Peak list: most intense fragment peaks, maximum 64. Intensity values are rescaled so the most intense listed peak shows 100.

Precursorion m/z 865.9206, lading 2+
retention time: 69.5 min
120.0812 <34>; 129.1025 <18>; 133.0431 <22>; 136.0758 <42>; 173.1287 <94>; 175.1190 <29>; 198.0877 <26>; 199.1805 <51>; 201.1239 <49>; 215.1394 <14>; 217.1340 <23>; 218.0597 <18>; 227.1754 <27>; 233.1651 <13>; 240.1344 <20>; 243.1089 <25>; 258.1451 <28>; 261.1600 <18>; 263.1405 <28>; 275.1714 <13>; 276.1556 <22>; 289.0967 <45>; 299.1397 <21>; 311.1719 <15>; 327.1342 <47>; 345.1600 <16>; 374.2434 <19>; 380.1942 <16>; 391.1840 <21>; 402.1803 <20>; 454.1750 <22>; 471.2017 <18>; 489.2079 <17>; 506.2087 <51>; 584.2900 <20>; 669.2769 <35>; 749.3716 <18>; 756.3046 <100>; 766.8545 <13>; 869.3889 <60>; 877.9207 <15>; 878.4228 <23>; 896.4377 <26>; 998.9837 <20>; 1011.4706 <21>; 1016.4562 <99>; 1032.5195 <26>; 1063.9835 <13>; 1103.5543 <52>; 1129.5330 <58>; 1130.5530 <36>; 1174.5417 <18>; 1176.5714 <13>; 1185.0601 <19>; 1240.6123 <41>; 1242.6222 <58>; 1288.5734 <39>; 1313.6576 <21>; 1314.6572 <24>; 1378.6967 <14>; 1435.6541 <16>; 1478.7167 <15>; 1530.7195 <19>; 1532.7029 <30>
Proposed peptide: SLGC(+57.02)ALLFISYDDEK
Confidence in the match: secure
Mods: carbamidomethylation on C4; Precursor mass error: +1.9 ppm; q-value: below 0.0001; Measured neutral mass: 1729.827 Da
Fragment ions: {"y6": 756.3046, "y8": 1016.4562, "a2": 173.1287, "y7": 869.3889, "y10": 1242.6222, "y9": 1129.5330, "y4": 506.2087, "b2": 201.1239, "internal-GC(+57.02)A": 289.0967, "imm. Y": 136.0758, "y5": 669.2769, "imm. F": 120.0812, "b3": 258.1451, "y11 iso1": 1314.6572, "imm. C(cam)": 133.0431, "y2": 276.1556, "y11": 1313.6576, "y3": 391.1840, "internal-LGC(+57.02)A": 402.1803, "b6-H2O": 584.2900, "b3-H2O": 240.1344, "y13": 1530.7195, "internal-LLF": 374.2434, "internal-LF": 261.1600, "y1-H2O": 129.1025, "internal-GC(+57.02)": 218.0597, "b5-H2O": 471.2017, "b5": 489.2079, "internal-C(+57.02)AL": 345.1600, "internal-LF-CO": 233.1651}
Likely interfering peptide: LLNQELEFETHHAAYFYEAIR [z=3] - y1 175.1190, b2 227.1754, y8 1032.5195, y9 1103.5543, y10 1240.6123, y12 1478.7167

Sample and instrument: For digestion, trypsin was used. Fragmentation technique: HCD.